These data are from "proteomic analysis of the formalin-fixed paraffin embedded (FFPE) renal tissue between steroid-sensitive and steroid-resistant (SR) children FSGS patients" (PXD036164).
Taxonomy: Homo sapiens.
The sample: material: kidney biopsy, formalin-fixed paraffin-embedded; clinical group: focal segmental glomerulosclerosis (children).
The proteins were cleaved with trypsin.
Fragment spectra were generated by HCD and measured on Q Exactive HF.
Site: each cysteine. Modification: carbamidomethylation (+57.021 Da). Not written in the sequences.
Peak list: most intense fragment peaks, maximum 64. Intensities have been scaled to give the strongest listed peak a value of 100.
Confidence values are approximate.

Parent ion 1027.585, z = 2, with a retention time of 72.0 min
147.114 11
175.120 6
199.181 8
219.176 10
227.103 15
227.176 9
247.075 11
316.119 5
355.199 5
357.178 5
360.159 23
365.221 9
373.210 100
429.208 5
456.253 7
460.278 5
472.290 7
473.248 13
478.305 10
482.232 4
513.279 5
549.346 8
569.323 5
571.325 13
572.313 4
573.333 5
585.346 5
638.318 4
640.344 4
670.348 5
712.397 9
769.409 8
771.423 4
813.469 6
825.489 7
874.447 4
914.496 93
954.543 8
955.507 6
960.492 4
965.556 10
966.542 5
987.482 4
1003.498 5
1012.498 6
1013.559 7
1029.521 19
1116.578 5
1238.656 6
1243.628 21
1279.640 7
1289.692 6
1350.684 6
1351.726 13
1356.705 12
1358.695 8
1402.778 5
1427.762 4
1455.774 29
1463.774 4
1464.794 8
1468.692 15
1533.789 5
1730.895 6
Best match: ILPPGLLAYLESSDLVPEK (very high, 99%)
PTMs: none; Chemical formula: C96H156N20O29; Theoretical neutral mass: 2053.1347 Da; Matched intensity: 44%; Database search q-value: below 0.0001; From protein: DnaJ homolog subfamily C member 13 (DNAJC13, O75165); Precursor neutral mass: 2053.155 Da; Stretches of unproven order: P3-G5, S12-V16, P17-E18
Peaks accounted for: 147.114 is y(1); 199.181 is a(2); 227.103 is internal-PE; 227.176 is b(2); 355.199 is y(3)-H2O; 365.221 is internal-LPPG; 373.210 is y(3); 478.305 is b(5); 549.346 is internal-PPGLLA; 769.409 is y(7)-H2O; 874.447 is y(8); 914.496 is y(17)++; 1003.498 is y(9); 1116.578 is y(10); 1279.640 is y(11); 1350.684 is y(12); 1463.774 is y(13)